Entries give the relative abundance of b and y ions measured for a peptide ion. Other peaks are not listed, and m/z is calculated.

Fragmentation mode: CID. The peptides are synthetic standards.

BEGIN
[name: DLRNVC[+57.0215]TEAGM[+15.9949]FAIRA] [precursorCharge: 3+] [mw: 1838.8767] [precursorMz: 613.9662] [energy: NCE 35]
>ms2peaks
m/z = 246.156 | ab = 25 | annotation = y2; m/z = 359.240 | ab = 25 | annotation = y3; m/z = 362.694 | ab = 10 | annotation = y6²⁺; m/z = 391.205 | ab = 10 | annotation = y7²⁺; m/z = 426.723 | ab = 10 | annotation = y8²⁺; m/z = 430.277 | ab = 25 | annotation = y4
m/z = 494.729 | ab = 20 | annotation = b8²⁺; m/z = 499.262 | ab = 5 | annotation = b4; m/z = 530.248 | ab = 45 | annotation = b9²⁺; m/z = 541.769 | ab = 20 | annotation = y10²⁺; m/z = 558.759 | ab = 20 | annotation = b10²⁺; m/z = 577.346 | ab = 45 | annotation = y5
m/z = 598.331 | ab = 15 | annotation = b5; m/z = 632.276 | ab = 20 | annotation = b11²⁺; m/z = 705.811 | ab = 35 | annotation = b12²⁺; m/z = 724.381 | ab = 15 | annotation = y6; m/z = 741.329 | ab = 70 | annotation = b13²⁺; m/z = 758.361 | ab = 15 | annotation = b6
m/z = 781.403 | ab = 35 | annotation = y7; m/z = 797.871 | ab = 100 | annotation = b14²⁺; m/z = 806.390 | ab = 5 | annotation = y14²⁺; m/z = 852.440 | ab = 20 | annotation = y8; m/z = 875.922 | ab = 20 | annotation = b15²⁺; m/z = 988.452 | ab = 10 | annotation = b8
m/z = 1059.489 | ab = 5 | annotation = b9
END

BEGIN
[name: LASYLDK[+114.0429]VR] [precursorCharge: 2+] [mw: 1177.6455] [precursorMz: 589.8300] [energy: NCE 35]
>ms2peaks
m/z = 175.119 | ab = 10 | annotation = y1; m/z = 185.128 | ab = 5 | annotation = b2; m/z = 272.160 | ab = 8 | annotation = b3; m/z = 274.187 | ab = 14 | annotation = y2; m/z = 372.722 | ab = 5 | annotation = y5²⁺; m/z = 435.224 | ab = 9 | annotation = b4
m/z = 454.253 | ab = 10 | annotation = y6²⁺; m/z = 497.769 | ab = 100 | annotation = y7²⁺; m/z = 502.774 | ab = 5 | annotation = b8²⁺; m/z = 516.325 | ab = 29 | annotation = y3; m/z = 533.288 | ab = 33 | annotation = y8²⁺; m/z = 548.308 | ab = 18 | annotation = b5
m/z = 631.352 | ab = 73 | annotation = y4; m/z = 663.335 | ab = 10 | annotation = b6; m/z = 744.436 | ab = 55 | annotation = y5; m/z = 905.473 | ab = 13 | annotation = b7; m/z = 907.500 | ab = 22 | annotation = y6; m/z = 994.532 | ab = 36 | annotation = y7
m/z = 1004.541 | ab = 23 | annotation = b8; m/z = 1065.569 | ab = 2 | annotation = y8
END

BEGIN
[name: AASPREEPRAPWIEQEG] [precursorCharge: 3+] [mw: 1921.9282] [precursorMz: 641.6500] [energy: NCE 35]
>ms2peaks
m/z = 205.082 | ab = 2 | annotation = y2; m/z = 333.140 | ab = 4 | annotation = y3; m/z = 462.183 | ab = 6 | annotation = y4; m/z = 497.757 | ab = 5 | annotation = b9²⁺; m/z = 533.275 | ab = 7 | annotation = b10²⁺; m/z = 575.267 | ab = 7 | annotation = y5
m/z = 581.802 | ab = 5 | annotation = b11²⁺; m/z = 591.799 | ab = 5 | annotation = y10²⁺; m/z = 612.310 | ab = 16 | annotation = b6; m/z = 674.841 | ab = 17 | annotation = b12²⁺; m/z = 731.383 | ab = 75 | annotation = b13²⁺; m/z = 741.353 | ab = 2 | annotation = b7
m/z = 795.905 | ab = 75 | annotation = b14²⁺; m/z = 847.418 | ab = 2 | annotation = y14²⁺; m/z = 858.399 | ab = 3 | annotation = y7; m/z = 859.934 | ab = 100 | annotation = b15²⁺; m/z = 890.934 | ab = 5 | annotation = y15²⁺; m/z = 924.455 | ab = 2 | annotation = b16²⁺
m/z = 929.436 | ab = 1 | annotation = y8
END

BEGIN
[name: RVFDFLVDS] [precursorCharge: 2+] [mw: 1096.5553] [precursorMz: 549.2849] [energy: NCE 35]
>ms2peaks
m/z = 221.077 | ab = 37 | annotation = y2; m/z = 320.145 | ab = 7 | annotation = y3; m/z = 389.716 | ab = 8 | annotation = b6²⁺; m/z = 403.245 | ab = 2 | annotation = b3; m/z = 433.229 | ab = 5 | annotation = y4; m/z = 439.250 | ab = 47 | annotation = b7²⁺
m/z = 496.764 | ab = 59 | annotation = b8²⁺; m/z = 518.272 | ab = 6 | annotation = b4; m/z = 580.298 | ab = 2 | annotation = y5; m/z = 665.341 | ab = 12 | annotation = b5; m/z = 778.425 | ab = 47 | annotation = b6; m/z = 877.493 | ab = 100 | annotation = b7
m/z = 992.520 | ab = 8 | annotation = b8
END

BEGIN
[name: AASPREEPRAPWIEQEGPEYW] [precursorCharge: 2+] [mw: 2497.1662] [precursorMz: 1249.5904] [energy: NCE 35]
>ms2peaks
m/z = 483.267 | ab = 6 | annotation = b5; m/z = 594.256 | ab = 4 | annotation = y4; m/z = 612.310 | ab = 13 | annotation = b6; m/z = 651.277 | ab = 4 | annotation = y5; m/z = 674.841 | ab = 1 | annotation = b12²⁺; m/z = 731.383 | ab = 4 | annotation = b13²⁺
m/z = 741.353 | ab = 77 | annotation = b7; m/z = 780.320 | ab = 1 | annotation = y6; m/z = 795.905 | ab = 25 | annotation = b14²⁺; m/z = 838.405 | ab = 2 | annotation = b8; m/z = 859.934 | ab = 14 | annotation = b15²⁺; m/z = 908.378 | ab = 4 | annotation = y7
m/z = 924.455 | ab = 98 | annotation = b16²⁺; m/z = 952.966 | ab = 21 | annotation = b17²⁺; m/z = 994.506 | ab = 10 | annotation = b9; m/z = 1001.492 | ab = 6 | annotation = b18²⁺; m/z = 1037.421 | ab = 3 | annotation = y8; m/z = 1065.544 | ab = 55 | annotation = b10
m/z = 1086.511 | ab = 4 | annotation = y17²⁺; m/z = 1135.037 | ab = 24 | annotation = y18²⁺; m/z = 1147.545 | ab = 23 | annotation = b20²⁺; m/z = 1150.505 | ab = 1 | annotation = y9; m/z = 1162.596 | ab = 1 | annotation = b11; m/z = 1178.553 | ab = 14 | annotation = y19²⁺
m/z = 1214.072 | ab = 3 | annotation = y20²⁺; m/z = 1433.637 | ab = 7 | annotation = y11; m/z = 1461.760 | ab = 3 | annotation = b13; m/z = 1504.674 | ab = 4 | annotation = y12; m/z = 1590.802 | ab = 14 | annotation = b14; m/z = 1757.828 | ab = 100 | annotation = y14
m/z = 1886.871 | ab = 5 | annotation = y15
END

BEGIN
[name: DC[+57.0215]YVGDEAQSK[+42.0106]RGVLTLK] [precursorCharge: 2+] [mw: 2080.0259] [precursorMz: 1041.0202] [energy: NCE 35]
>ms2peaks
m/z = 361.245 | ab = 4 | annotation = y3; m/z = 439.128 | ab = 11 | annotation = b3; m/z = 474.329 | ab = 7 | annotation = y4; m/z = 538.197 | ab = 3 | annotation = b4; m/z = 573.397 | ab = 1 | annotation = y5; m/z = 595.218 | ab = 5 | annotation = b5
m/z = 621.880 | ab = 2 | annotation = y11²⁺; m/z = 630.419 | ab = 5 | annotation = y6; m/z = 686.401 | ab = 17 | annotation = y12²⁺; m/z = 710.245 | ab = 6 | annotation = b6; m/z = 726.315 | ab = 2 | annotation = b12²⁺; m/z = 743.915 | ab = 4 | annotation = y13²⁺
m/z = 754.825 | ab = 4 | annotation = b13²⁺; m/z = 772.426 | ab = 15 | annotation = y14²⁺; m/z = 786.520 | ab = 9 | annotation = y7; m/z = 804.360 | ab = 6 | annotation = b14²⁺; m/z = 821.960 | ab = 13 | annotation = y15²⁺; m/z = 839.288 | ab = 4 | annotation = b7
m/z = 860.902 | ab = 3 | annotation = b15²⁺; m/z = 903.491 | ab = 15 | annotation = y16²⁺; m/z = 910.325 | ab = 7 | annotation = b8; m/z = 911.425 | ab = 6 | annotation = b16²⁺; m/z = 956.625 | ab = 7 | annotation = y8; m/z = 967.967 | ab = 7 | annotation = b17²⁺
m/z = 983.507 | ab = 100 | annotation = y17²⁺; m/z = 1043.657 | ab = 2 | annotation = y9; m/z = 1125.415 | ab = 2 | annotation = b10; m/z = 1171.716 | ab = 9 | annotation = y10; m/z = 1242.753 | ab = 15 | annotation = y11; m/z = 1295.521 | ab = 2 | annotation = b11
m/z = 1371.795 | ab = 25 | annotation = y12; m/z = 1451.622 | ab = 7 | annotation = b12; m/z = 1486.822 | ab = 4 | annotation = y13; m/z = 1508.643 | ab = 3 | annotation = b13; m/z = 1543.844 | ab = 21 | annotation = y14; m/z = 1607.712 | ab = 17 | annotation = b14
m/z = 1642.912 | ab = 4 | annotation = y15; m/z = 1720.796 | ab = 15 | annotation = b15; m/z = 1821.844 | ab = 3 | annotation = b16; m/z = 1934.928 | ab = 2 | annotation = b17
END